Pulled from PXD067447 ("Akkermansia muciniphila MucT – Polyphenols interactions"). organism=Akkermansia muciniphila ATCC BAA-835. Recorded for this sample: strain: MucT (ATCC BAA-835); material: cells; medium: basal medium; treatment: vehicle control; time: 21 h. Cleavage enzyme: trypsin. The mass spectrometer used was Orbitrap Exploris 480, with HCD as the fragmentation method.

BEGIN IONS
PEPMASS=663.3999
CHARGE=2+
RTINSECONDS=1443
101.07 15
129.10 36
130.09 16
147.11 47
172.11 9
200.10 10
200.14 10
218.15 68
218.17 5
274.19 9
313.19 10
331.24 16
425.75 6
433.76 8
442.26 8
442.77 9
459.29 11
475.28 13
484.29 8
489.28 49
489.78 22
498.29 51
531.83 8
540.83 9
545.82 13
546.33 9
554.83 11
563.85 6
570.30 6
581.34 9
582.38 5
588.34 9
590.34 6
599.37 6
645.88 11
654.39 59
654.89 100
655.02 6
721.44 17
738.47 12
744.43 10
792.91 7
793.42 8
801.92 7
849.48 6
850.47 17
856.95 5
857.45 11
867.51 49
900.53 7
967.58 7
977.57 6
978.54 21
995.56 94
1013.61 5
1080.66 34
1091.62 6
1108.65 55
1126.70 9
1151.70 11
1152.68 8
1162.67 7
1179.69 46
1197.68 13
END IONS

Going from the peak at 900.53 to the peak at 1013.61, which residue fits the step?
The distance between the peaks is 113.08, which fits the residue mass of leucine or isoleucine (L/I), 113.08.

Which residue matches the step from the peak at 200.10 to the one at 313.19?
With a residue mass of 113.08, leucine or isoleucine (L/I) matches the gap of 113.09.

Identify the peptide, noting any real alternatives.
QALLRGVEQIAK - 99%

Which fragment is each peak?
a1 (101.07), y1-H2O (129.10), y1-NH3 (130.09), y1 (147.11), a2 (172.11), b2 (200.10), y2-H2O (200.14), y2 (218.15), b3 (313.19), y3 (331.24), b8-NH3++ (425.75), y4-NH3 (442.26), y4 (459.29), b9-H2O++ (489.28), b9-NH3++ (489.78), b9++ (498.29), b10-H2O++ (545.82), b10++ (554.83), y10++ (563.85), b11-H2O++ (581.34), b5 (582.38), y5 (588.34), b11++ (590.34), y11++ (599.37), precursor-H2O++ (654.39), precursor-NH3++ (654.89), b7-NH3 (721.44), b7 (738.47), y7 (744.43), b8-NH3 (850.47), b8 (867.51), y8 (900.53), b9-H2O (977.57), b9-NH3 (978.54), b9 (995.56), y9 (1013.61), a10 (1080.66), b10-NH3 (1091.62), b10 (1108.65), y10 (1126.70), b11-NH3 (1162.67), b11 (1179.69)

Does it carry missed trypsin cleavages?
Total missed: 1 (after R5).

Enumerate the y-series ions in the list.
y1, y2, y3, y4, y5, y7, y8, y9, y10 and y11.